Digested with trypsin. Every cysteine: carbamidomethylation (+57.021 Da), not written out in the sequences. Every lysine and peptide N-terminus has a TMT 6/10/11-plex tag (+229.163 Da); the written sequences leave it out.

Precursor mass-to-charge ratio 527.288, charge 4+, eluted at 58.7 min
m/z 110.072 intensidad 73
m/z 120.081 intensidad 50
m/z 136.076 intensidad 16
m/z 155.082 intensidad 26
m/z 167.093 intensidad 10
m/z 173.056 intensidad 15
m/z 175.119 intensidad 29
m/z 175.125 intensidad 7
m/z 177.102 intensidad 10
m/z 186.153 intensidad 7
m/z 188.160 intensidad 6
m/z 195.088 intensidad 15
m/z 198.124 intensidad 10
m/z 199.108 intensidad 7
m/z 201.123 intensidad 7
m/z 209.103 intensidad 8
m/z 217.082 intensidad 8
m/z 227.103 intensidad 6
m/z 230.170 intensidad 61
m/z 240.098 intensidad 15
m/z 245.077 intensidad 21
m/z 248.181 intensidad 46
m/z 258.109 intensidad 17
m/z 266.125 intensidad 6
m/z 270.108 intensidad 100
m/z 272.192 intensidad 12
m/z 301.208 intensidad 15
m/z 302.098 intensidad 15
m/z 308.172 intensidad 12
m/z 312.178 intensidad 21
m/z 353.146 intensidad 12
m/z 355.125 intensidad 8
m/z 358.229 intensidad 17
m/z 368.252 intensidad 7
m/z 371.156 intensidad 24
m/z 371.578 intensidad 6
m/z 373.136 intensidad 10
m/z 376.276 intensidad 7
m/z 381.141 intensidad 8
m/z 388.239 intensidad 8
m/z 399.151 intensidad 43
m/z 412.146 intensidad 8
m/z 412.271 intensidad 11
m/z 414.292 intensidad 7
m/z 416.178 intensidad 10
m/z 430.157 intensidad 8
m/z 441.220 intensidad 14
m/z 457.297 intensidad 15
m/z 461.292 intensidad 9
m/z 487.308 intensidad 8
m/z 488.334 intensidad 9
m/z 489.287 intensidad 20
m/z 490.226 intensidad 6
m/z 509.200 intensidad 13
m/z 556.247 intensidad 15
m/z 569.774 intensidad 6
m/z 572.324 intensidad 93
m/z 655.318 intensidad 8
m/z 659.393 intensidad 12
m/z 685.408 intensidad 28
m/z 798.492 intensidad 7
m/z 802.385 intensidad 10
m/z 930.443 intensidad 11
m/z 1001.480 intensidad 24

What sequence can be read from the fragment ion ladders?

At charge 4+, a precursor m/z of 527.288 gives a neutral mass of 2105.123 Da.

y fragments, read from the C-terminus, starting with one water and one proton (19.018):
y1 175.119: +156.101 = R
y2 312.178: +137.059 = H
y3 441.220: +129.042 = E
y4 556.247: +115.027 = D
y5 655.318: +99.071 = V
y6 802.385: +147.067 = F
y7 930.443: +128.058 = Q
y8 1001.480: +71.037 = A
From: last y ion; to: whole peptide (MH+); difference: 1104.65 = unidentified residues

b ions, from the N-terminus, starting at a proton (1.007):
b1 301.208: +300.201 = A with the terminal +229.16
b2 358.229: +57.021 = G
b3 457.297: +99.068 = V
b4 572.324: +115.027 = D
b5 685.408: +113.084 = L/I
b6 798.492: +113.084 = L/I

Joining the ladders at b 798.492 and y 1001.480: 307.17 = unidentified residues

What the steps support is AGVDLL[307.17]AQFVDEHR; they leave the rest open. L = Leu or Ile.

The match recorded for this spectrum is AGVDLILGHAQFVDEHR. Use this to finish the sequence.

307.17 Da is LGH, whose residues add up to 307.164.
Total: 2105.122 Da calculated, 2105.123 Da from the precursor.

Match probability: 99%
Peak labels: 175.12 is y1, 312.18 is y2, 441.22 is y3, 556.25 is y4, 655.32 is y5, 802.39 is y6, 930.44 is y7, 1001.48 is y8, 569.77 is y9^2, 301.21 is b1, 358.23 is b2, 457.30 is b3, 572.32 is b4, 685.41 is b5, 798.49 is b6, 266.13 is int GHA, 308.17 is int LGH, 110.07 is imm(H), 120.08 is imm(F), 230.17 is tag ion